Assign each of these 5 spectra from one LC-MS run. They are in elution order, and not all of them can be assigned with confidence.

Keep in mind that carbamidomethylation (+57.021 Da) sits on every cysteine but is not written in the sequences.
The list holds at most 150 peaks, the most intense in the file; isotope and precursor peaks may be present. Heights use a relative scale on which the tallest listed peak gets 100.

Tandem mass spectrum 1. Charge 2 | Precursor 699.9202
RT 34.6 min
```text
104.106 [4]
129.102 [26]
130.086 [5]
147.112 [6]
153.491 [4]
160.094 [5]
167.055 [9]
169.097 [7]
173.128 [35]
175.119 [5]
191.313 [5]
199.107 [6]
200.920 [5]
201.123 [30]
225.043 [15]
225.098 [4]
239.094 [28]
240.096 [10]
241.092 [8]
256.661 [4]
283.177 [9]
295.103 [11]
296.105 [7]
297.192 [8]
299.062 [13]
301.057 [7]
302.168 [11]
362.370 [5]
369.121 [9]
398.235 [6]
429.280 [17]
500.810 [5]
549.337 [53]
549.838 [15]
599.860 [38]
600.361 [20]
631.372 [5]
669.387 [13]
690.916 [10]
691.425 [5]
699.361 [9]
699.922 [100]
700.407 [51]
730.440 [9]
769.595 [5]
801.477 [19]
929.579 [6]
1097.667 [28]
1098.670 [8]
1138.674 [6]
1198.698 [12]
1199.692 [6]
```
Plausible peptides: {"TVTPAKAVTTPGKK": "near certain"}
Organism: Homo sapiens
Peak annotations:
| m/z | ion |
|---|---|
| 129.102 | y1-H2O+ |
| 130.086 | y1-NH3+ |
| 147.112 | y1+ |
| 169.097 | int. PA |
| 173.128 | a2+ |
| 199.107 | int. TP |
| 201.123 | b2+ |
| 283.177 | int. PGK |
| 297.192 | int. PAK |
| 302.168 | b3+ |
| 398.235 | int. TPAK |
| 429.280 | y4+ |
| 500.810 | y10++ |
| 549.337 | y11++ |
| 549.838 | y11++ iso1 |
| 599.860 | y12++ |
| 600.361 | y12++ iso1 |
| 631.372 | y6+ |
| 669.387 | b7+ |
| 690.916 | prec-H2O++ |
| 730.440 | y7+ |
| 801.477 | y8+ |
| 929.579 | y9+ |
| 1097.667 | y11+ |
| 1098.670 | y11+ iso1 |
| 1198.698 | y12+ |
| 1199.692 | y12+ iso1 |

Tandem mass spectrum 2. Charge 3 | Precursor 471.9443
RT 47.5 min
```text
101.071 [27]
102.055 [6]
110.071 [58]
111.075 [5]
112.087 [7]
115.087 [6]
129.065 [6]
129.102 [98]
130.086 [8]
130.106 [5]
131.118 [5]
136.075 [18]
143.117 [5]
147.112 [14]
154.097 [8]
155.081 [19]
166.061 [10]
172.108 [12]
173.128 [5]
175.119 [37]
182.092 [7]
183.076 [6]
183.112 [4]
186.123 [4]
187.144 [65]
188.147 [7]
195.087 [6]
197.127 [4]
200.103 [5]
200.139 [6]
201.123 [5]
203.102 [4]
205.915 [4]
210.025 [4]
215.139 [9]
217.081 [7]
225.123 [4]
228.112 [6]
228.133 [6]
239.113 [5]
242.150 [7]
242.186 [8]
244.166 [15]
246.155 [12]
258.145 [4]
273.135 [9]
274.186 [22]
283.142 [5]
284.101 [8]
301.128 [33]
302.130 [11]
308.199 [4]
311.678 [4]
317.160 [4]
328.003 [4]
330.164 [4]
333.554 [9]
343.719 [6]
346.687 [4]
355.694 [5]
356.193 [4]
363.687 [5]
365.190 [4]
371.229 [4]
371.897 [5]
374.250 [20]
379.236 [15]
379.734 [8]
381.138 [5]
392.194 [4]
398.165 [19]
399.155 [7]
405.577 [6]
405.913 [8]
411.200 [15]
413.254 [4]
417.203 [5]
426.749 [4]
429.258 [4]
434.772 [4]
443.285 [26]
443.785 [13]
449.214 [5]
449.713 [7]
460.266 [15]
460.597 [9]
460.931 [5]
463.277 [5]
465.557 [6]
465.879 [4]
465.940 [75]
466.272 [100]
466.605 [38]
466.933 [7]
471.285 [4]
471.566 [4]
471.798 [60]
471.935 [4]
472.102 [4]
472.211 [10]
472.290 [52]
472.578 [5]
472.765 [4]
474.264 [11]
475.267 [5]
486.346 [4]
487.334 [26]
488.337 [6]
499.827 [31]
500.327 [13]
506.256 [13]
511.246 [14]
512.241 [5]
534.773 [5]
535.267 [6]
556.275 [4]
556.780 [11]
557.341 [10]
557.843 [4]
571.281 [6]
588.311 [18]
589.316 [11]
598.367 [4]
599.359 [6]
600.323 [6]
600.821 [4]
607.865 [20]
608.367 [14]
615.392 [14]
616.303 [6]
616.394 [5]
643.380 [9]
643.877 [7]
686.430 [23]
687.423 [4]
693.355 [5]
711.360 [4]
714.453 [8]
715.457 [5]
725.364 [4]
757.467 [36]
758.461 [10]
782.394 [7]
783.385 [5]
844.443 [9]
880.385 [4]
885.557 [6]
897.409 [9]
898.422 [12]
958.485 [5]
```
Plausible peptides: {"QATDLKAAQLKAR": "near certain"}
Organism: Homo sapiens
Peak annotations:
| m/z | ion |
|---|---|
| 101.071 | a1+ |
| 112.087 | imm. R-NH3 |
| 172.108 | a2+ |
| 175.119 | y1+ |
| 182.092 | b2-H2O+ |
| 183.076 | b2-NH3+ |
| 200.103 | b2+ |
| 200.139 | int. KA |
| 217.081 | int. TD |
| 242.150 | int. QL |
| 242.186 | int. LK |
| 246.155 | y2+ |
| 283.142 | b3-H2O+ |
| 308.199 | y5++ |
| 330.164 | int. TDL |
| 343.719 | y6++ |
| 355.694 | b7-H2O++ |
| 356.193 | b7-H2O++ iso1 |
| 371.897 | y10+++ |
| 374.250 | y3+ |
| 379.236 | y7++ |
| 398.165 | b4-H2O+ |
| 399.155 | b4-NH3+ |
| 405.577 | y11+++ |
| 405.913 | y11+++ iso1 |
| 429.258 | y12+++ |
| 434.772 | y8-NH3++ |
| 443.285 | y8++ |
| 443.785 | y8++ iso1 |
| 465.940 | prec-H2O+++ |
| 466.272 | prec-NH3+++ |
| 466.605 | prec-NH3+++ iso1 |
| 487.334 | y4+ |
| 488.337 | y4+ iso1 |
| 499.827 | y9++ |
| 500.327 | y9++ iso1 |
| 511.246 | b5-H2O+ |
| 557.341 | y10++ |
| 557.843 | y10++ iso1 |
| 598.367 | y5-NH3+ |
| 607.865 | y11++ |
| 608.367 | y11++ iso1 |
| 615.392 | y5+ |
| 616.394 | y5+ iso1 |
| 643.380 | y12++ |
| 643.877 | y12++ iso1 |
| 686.430 | y6+ |
| 711.360 | b7-NH3+ |
| 757.467 | y7+ |
| 782.394 | b8-NH3+ |
| 885.557 | y8+ |

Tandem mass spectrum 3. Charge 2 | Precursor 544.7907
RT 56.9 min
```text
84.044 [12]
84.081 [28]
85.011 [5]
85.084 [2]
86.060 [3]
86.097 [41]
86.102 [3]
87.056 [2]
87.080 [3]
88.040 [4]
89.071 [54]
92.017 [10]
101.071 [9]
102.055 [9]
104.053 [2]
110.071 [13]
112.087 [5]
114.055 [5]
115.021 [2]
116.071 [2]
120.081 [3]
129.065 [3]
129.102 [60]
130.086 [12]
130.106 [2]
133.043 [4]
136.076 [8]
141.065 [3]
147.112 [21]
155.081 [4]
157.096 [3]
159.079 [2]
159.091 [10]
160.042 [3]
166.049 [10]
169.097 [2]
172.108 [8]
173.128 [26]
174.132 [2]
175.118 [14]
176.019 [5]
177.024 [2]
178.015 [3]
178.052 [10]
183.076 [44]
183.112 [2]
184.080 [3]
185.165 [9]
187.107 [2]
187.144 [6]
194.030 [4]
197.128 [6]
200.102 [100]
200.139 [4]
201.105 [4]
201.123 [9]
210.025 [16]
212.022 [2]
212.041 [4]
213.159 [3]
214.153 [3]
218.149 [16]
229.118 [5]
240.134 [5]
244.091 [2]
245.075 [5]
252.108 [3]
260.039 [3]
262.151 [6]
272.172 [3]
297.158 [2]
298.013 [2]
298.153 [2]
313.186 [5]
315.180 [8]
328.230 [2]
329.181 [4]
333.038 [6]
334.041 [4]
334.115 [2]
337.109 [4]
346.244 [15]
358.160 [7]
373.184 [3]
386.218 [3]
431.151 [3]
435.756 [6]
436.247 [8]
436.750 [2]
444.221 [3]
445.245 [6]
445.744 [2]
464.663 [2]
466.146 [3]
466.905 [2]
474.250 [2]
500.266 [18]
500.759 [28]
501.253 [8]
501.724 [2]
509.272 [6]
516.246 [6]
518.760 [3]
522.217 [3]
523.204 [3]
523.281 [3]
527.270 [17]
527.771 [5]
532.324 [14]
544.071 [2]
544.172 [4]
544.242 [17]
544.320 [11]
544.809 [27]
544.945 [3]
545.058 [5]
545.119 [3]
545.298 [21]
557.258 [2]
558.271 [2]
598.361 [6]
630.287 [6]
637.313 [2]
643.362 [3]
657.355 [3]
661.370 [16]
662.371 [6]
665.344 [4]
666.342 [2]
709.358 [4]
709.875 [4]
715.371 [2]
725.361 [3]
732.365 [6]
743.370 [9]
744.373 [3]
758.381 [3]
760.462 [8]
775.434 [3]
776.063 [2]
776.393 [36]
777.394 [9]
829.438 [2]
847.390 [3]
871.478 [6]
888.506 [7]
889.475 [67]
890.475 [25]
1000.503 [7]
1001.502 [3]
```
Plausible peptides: {"AQLDEWKAK": "near certain"}
Peak annotations:
| m/z | ion |
|---|---|
| 84.044 | imm. E-H2O |
| 84.081 | imm. K-NH3 |
| 85.084 | imm. K-NH3 iso1 |
| 86.097 | imm. L/I |
| 88.040 | imm. D |
| 101.071 | imm. Q |
| 102.055 | imm. E |
| 129.102 | y1-H2O+ |
| 130.086 | y1-NH3+ |
| 130.106 | y1-H2O+ iso1 |
| 147.112 | y1+ |
| 159.091 | imm. W |
| 172.108 | a2+ |
| 183.076 | b2-NH3+ |
| 184.080 | b2-NH3+ iso1 |
| 200.102 | b2+ |
| 200.139 | y2-H2O+ |
| 201.105 | b2+ iso1 |
| 201.123 | y2-NH3+ |
| 218.149 | y2+ |
| 229.118 | int. LD |
| 245.075 | int. DE |
| 313.186 | b3+ |
| 315.180 | int. WK |
| 346.244 | y3+ |
| 358.160 | int. LDE |
| 386.218 | int. WKA |
| 444.221 | int. EWK |
| 445.245 | y7++ |
| 445.744 | y7++ iso1 |
| 500.266 | y8-H2O++ |
| 500.759 | y8-NH3++ |
| 509.272 | y8++ |
| 532.324 | y4+ |
| 544.242 | int. LDEW |
| 557.258 | b5+ |
| 661.370 | y5+ |
| 662.371 | y5+ iso1 |
| 758.381 | y6-H2O+ |
| 776.393 | y6+ |
| 777.394 | y6+ iso1 |
| 889.475 | y7+ |
| 890.475 | y7+ iso1 |
| 1000.503 | y8-NH3+ |
| 1001.502 | y8-NH3+ iso1 |

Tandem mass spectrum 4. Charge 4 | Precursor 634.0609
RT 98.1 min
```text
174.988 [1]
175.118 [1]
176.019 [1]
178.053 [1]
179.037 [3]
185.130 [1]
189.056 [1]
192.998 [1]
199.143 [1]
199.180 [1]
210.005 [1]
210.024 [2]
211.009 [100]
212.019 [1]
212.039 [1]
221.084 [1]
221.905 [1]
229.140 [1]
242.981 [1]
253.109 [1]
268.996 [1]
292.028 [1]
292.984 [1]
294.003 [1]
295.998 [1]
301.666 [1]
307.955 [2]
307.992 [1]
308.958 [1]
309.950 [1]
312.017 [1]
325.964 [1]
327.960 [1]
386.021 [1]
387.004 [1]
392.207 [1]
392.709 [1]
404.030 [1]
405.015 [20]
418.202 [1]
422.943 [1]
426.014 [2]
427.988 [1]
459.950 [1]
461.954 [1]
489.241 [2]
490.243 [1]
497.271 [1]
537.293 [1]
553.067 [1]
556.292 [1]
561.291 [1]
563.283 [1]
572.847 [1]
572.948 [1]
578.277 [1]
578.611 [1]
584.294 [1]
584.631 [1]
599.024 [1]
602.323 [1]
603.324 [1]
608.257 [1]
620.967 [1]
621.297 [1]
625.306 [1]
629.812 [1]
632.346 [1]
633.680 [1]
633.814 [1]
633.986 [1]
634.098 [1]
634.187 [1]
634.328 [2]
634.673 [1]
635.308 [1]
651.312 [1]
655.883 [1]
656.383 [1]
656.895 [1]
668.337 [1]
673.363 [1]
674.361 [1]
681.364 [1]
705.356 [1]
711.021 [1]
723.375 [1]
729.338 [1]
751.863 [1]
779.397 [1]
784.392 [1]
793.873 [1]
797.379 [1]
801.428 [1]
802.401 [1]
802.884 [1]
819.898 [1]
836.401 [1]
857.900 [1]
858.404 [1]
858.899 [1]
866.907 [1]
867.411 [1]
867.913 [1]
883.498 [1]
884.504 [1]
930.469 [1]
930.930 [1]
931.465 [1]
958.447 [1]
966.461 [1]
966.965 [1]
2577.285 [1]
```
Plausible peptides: {"KSSGFSGKGFKFDETEQALANER": "toss-up"}
Peak annotations:
| m/z | ion |
|---|---|
| 175.118 | y1+ |
| 301.666 | y5++ |
| 392.207 | y7-H2O++ |
| 392.709 | y7-H2O++ iso1 |
| 418.202 | y3+ |
| 489.241 | y4+ |
| 490.243 | y4+ iso1 |
| 556.292 | b11++ |
| 578.277 | b16+++ |
| 578.611 | b16+++ iso1 |
| 602.323 | y5+ |
| 603.324 | y5+ iso1 |
| 620.967 | b17+++ |
| 621.297 | b17+++ iso1 |
| 629.812 | prec-NH3++++ |
| 651.312 | b7+ |
| 673.363 | y6+ |
| 674.361 | y6+ iso1 |
| 751.863 | b14++ |
| 779.397 | b8+ |
| 784.392 | y7-NH3+ |
| 793.873 | b15-NH3++ |
| 801.428 | y7+ |
| 802.401 | b15++ |
| 857.900 | b16-H2O++ |
| 858.404 | b16-NH3++ |
| 858.899 | b16-NH3++ iso1 |
| 866.907 | b16++ |
| 867.411 | b16++ iso1 |
| 867.913 | b16++ iso2 |
| 930.469 | y8+ |
| 930.930 | b17++ |
| 931.465 | y8+ iso1 |
| 966.461 | b18++ |
| 966.965 | b18++ iso1 |

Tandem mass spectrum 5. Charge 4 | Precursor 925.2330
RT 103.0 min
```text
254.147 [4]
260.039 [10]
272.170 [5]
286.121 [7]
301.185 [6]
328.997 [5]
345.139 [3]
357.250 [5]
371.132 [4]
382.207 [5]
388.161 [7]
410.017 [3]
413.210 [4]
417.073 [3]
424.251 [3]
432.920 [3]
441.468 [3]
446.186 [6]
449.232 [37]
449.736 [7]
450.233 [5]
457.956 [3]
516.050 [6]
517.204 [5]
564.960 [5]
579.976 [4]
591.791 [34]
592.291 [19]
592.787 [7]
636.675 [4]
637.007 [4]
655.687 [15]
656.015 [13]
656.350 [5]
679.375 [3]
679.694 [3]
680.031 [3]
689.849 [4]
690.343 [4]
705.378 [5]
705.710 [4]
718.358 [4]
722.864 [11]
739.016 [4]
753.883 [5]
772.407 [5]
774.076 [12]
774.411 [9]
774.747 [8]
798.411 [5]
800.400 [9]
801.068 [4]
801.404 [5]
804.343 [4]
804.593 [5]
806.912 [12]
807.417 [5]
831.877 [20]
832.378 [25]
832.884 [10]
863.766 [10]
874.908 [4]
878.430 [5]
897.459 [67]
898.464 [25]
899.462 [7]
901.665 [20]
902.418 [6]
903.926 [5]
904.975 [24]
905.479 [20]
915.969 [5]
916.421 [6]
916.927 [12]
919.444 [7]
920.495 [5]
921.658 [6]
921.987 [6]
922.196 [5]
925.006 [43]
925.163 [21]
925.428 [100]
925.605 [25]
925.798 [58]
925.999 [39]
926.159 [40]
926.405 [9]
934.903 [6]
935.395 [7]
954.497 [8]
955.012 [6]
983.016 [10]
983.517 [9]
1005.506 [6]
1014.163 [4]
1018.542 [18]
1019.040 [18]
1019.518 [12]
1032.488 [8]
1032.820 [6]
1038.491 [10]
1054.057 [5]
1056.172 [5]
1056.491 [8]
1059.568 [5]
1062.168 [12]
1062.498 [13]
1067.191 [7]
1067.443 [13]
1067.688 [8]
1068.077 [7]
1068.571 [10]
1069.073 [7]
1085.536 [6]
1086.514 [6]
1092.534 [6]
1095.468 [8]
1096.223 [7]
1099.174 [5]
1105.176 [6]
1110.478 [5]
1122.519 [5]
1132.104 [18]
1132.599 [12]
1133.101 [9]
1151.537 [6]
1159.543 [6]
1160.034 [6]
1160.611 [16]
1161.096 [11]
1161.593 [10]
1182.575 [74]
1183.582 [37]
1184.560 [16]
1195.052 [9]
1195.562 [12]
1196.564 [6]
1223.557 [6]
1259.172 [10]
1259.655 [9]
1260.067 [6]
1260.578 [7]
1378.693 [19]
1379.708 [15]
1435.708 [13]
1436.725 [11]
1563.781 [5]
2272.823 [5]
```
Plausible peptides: {"SQETPATKKAVQGGGATPVVGAVQGPVPGMPPMTQAPR": "very likely"}
Organism: Homo sapiens
Peak annotations:
| m/z | ion |
|---|---|
| 254.147 | int. GPV |
| 272.170 | y2+ |
| 286.121 | int. PGM |
| 301.185 | int. ATK |
| 345.139 | b3+ |
| 382.207 | int. VQGP |
| 413.210 | b8-H2O++ |
| 424.251 | int. PVVGA |
| 446.186 | b4+ |
| 449.232 | y8++ |
| 449.736 | y8++ iso1 |
| 450.233 | y8++ iso2 |
| 591.791 | y11++ |
| 592.291 | y11++ iso1 |
| 592.787 | y11++ iso2 |
| 636.675 | b20+++ |
| 637.007 | b20+++ iso1 |
| 655.687 | b21+++ |
| 656.015 | b21+++ iso1 |
| 656.350 | b21+++ iso2 |
| 689.849 | y13++ |
| 718.358 | y14++ |
| 774.076 | b25+++ |
| 774.411 | b25+++ iso1 |
| 774.747 | b25+++ iso2 |
| 798.411 | b17-NH3++ |
| 800.400 | y7+ |
| 801.404 | y7+ iso1 |
| 806.912 | b17++ |
| 807.417 | b17++ iso1 |
| 897.459 | y8+ |
| 898.464 | y8+ iso1 |
| 899.462 | y8+ iso2 |
| 904.975 | b19++ |
| 905.479 | b19++ iso1 |
| 954.497 | b20++ |
| 983.016 | b21++ |
| 983.517 | b21++ iso1 |
| 1018.542 | b22++ |
| 1019.040 | b22++ iso1 |
| 1059.568 | b23-NH3++ |
| 1068.077 | b23++ |
| 1068.571 | b23++ iso1 |
| 1069.073 | b23++ iso2 |
| 1085.536 | y10+ |
| 1132.104 | b24++ |
| 1132.599 | b24++ iso1 |
| 1133.101 | b24++ iso2 |
| 1160.611 | b25++ |
| 1182.575 | y11+ |
| 1183.582 | y11+ iso1 |
| 1378.693 | y13+ |
| 1379.708 | y13+ iso1 |
| 1435.708 | y14+ |
| 1563.781 | y15+ |

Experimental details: Species in the dataset: Homo sapiens and Mus musculus. Digestion of the proteins employed trypsin. MS/MS acquired on Q Exactive.